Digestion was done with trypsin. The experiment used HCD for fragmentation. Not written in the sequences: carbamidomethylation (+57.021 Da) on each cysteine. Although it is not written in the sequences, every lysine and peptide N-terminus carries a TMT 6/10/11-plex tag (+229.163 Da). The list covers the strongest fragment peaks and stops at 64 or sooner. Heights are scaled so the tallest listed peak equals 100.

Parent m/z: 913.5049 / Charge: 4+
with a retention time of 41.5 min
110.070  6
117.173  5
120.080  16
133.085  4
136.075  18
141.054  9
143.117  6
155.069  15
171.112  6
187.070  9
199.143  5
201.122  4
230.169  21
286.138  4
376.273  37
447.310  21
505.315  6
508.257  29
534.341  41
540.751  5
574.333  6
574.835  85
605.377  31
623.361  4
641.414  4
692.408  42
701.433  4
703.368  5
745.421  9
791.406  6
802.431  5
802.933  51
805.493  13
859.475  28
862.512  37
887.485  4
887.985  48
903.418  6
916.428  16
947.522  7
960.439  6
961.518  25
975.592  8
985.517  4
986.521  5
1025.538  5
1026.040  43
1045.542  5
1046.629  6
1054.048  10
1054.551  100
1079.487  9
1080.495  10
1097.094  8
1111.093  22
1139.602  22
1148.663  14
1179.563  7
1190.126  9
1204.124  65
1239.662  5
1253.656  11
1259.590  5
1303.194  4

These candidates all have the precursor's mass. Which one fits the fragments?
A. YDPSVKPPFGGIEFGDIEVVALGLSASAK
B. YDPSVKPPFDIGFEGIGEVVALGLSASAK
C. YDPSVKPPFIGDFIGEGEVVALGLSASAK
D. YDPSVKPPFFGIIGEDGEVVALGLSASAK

Answer B: YDPSVKPPFDIGFEGIGEVVALGLSASAK. Counting the matched b and y ions gives 20 for A, 26 for B, 22 for C and 20 for D.

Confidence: secure, 99%
Peak annotations: 376.273 y1; 447.310 y2; 534.341 y3; 605.377 y4; 692.408 y5; 805.493 y6; 862.512 y7; 975.592 y8; 1046.629 y9; 508.257 b2; 791.406 b5; 1148.663 b6; 574.835 b6 2+; 623.361 b7 2+; 745.421 b9 2+; 802.933 b10 2+; 859.475 b11 2+; 887.985 b12 2+; 961.518 b13 2+; 1026.040 b14 2+; 1054.551 b15 2+; 1111.093 b16 2+; 1139.602 b17 2+; 1204.124 b18 2+; 1253.656 b19 2+; 1303.194 b20 2+; 1045.542 b15-H2O 2+; 143.117 IG-CO internal; 171.112 IG internal; 187.070 EG internal; 199.143 VV internal; 201.122 LS internal; 286.138 DIG internal; 641.414 PSVK internal; 120.080 imm(F); 136.075 imm(Y); 230.169 tag ion